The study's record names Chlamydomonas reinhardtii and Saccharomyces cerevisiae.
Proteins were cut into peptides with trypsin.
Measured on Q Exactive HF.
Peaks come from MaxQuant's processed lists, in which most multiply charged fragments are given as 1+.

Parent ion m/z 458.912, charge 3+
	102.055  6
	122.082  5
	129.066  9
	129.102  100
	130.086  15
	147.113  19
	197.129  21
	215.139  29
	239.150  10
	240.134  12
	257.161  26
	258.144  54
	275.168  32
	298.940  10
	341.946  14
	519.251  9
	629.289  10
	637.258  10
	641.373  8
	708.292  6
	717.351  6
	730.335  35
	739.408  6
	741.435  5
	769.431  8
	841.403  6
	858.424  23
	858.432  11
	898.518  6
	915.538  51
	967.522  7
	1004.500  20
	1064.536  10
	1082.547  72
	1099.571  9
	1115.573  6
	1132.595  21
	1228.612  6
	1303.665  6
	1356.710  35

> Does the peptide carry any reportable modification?
No modifications to list.

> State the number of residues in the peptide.
Length: 11 residues.

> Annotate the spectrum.
147.113: y1 +K
275.168: y2 +Q
1004.500: y8
1132.595: y9 +K
1228.612: b10
129.102: y1-H2O
130.086: y1-NH3
257.161: y2-H2O
258.144: y2-NH3
1115.573: y9-NH3
739.408: b6-H2O
967.522: b8-H2O
1082.547: b9-H2O
102.055: a1
215.139: a2

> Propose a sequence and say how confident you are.
1) EIKTERVEDQK | confident, 99%

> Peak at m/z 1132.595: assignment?
At m/z 1132.595 the ion is y9, which denotes the last 9 residues (KTERVEDQK), charge 1+.

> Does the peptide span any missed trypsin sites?
2, on the C-terminal side of K3 and R6.

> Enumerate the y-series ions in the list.
y1, y2, y8 and y9.